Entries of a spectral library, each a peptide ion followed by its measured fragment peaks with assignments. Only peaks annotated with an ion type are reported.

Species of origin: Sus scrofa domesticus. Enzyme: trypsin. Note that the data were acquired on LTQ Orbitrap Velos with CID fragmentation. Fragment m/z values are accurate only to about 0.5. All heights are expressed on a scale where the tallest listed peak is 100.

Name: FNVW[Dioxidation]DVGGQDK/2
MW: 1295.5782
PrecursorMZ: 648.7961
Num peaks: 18
234.29 9 a2
262.16 36 y2 or b2
343.21 9 b3-H2O
447.29 55 y4
504.39 100 y5
505.27 13 y5 iso1
575.57 21 y10++
579.35 17 b4
603.31 32 y6
694.28 25 b5
718.45 34 y7
719.52 19 y7 iso1
776.45 26 b6-NH3
850.58 12 b7
936.27 35 y8
937.30 12 y8 iso1
1017.58 18 b9-H2O or y9-H2O
1035.58 39 y9
Probability correct: 0.90

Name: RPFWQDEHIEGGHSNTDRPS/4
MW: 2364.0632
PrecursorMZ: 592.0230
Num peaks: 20
254.32 24 b2
359.38 33 y3
457.55 16 y8++
474.32 24 y4
512.84 60 y14+++
514.31 16 y10++
549.05 69 b8++
635.54 70 y12++
672.45 19 y6-NH3
689.45 34 y6
690.57 16 y6 iso1
704.20 25 y13++
727.18 49 b12++
776.36 39 y7
777.35 26 y7 iso1
795.49 25 b13++
830.50 100 b6
831.55 53 b6 iso1
959.57 25 b7
960.49 15 b7 iso1
Probability correct: 0.99